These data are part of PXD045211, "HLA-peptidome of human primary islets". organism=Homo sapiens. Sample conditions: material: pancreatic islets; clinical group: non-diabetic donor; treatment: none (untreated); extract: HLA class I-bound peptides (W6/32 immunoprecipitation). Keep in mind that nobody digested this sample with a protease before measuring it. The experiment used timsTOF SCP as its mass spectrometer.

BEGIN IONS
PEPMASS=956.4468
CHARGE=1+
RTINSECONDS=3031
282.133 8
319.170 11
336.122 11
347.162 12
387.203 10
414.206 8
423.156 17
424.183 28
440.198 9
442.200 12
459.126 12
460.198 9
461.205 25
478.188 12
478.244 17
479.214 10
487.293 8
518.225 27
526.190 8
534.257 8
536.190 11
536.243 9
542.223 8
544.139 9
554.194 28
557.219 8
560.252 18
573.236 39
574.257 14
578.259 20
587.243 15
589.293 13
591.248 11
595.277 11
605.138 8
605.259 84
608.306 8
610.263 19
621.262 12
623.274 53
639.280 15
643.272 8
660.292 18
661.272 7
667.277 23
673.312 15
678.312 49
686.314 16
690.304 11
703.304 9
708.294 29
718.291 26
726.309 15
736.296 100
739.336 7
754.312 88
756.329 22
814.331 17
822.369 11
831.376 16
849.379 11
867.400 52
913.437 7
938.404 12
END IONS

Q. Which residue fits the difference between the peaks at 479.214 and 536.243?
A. The interval measures 57.029 and matches glycine (G), residue mass 57.021.

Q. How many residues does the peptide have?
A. 9 amino acid residues.

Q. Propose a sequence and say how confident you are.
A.
  SLYDGSMLA (confidence 99%)

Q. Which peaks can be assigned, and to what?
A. 336.122 is internal-YDG | 423.156 is internal-YDGS | 461.205 is b4-H2O | 478.244 is y5 | 479.214 is b4 | 518.225 is b5-H2O | 536.243 is b5 | 595.277 is a6 | 605.259 is b6-H2O | 623.274 is b6 | 726.309 is a7 | 736.296 is b7-H2O | 754.312 is b7 | 756.329 is y7 | 849.379 is b8-H2O | 867.400 is b8

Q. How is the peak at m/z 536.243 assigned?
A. You are looking at b5 at m/z 536.243, which corresponds to the first 5 residues (SLYDG), charge 1+.

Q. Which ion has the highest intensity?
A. At m/z 736.296: b7-H2O, corresponding to the first 7 residues (SLYDGSM), charge 1+ after loss of water.

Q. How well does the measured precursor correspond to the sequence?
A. Against the calculated m/z of 956.4394, the error is +7.8 ppm.

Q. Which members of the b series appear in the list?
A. b4, b5, b6, b7 and b8.